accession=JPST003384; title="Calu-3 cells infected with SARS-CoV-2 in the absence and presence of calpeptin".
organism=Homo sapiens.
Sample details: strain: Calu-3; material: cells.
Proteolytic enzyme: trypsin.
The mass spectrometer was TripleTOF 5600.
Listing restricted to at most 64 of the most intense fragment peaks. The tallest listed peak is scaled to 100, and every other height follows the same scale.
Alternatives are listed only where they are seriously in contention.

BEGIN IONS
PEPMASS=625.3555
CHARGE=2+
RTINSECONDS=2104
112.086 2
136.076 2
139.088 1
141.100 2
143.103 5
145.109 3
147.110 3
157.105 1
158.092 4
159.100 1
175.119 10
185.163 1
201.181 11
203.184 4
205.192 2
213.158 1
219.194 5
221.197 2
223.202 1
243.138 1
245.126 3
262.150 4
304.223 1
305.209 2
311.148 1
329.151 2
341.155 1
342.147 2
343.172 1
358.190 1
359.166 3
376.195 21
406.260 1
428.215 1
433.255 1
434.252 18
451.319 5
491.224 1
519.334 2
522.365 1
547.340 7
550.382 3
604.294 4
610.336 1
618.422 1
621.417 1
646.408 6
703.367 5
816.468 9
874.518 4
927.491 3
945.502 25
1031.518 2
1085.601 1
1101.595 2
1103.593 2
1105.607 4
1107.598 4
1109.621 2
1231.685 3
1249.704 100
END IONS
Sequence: [iTRAQ8plex]-ELVLDNSR
Match confidence: high, 99%
PTMs: an iTRAQ 8-plex tag on the N-terminus | Molecular formula: C46[13C]7H92N15[15N]O18 | Monoisotopic mass: 1248.6981 Da | Explained intensity: 63% | Source protein: Acidic leucine-rich nuclear phosphoprotein 32 family member A (ANP32A, P39687) | Location: 21-28
Assignments:
* 175.119 = y1
* 262.150 = y2
* 376.195 = y3
* 491.224 = y4
* 604.294 = y5
* 703.367 = y6
* 816.468 = y7
* 434.252 = b1
* 547.340 = b2
* 646.408 = b3
* 874.518 = b5
* 158.092 = y1-NH3
* 245.126 = y2-NH3
* 358.190 = y3-H2O
* 359.166 = y3-NH3
* 406.260 = a1
* 519.334 = a2
* 618.422 = a3
* 1249.704 = p
* 112.086 = R-NH3 immonium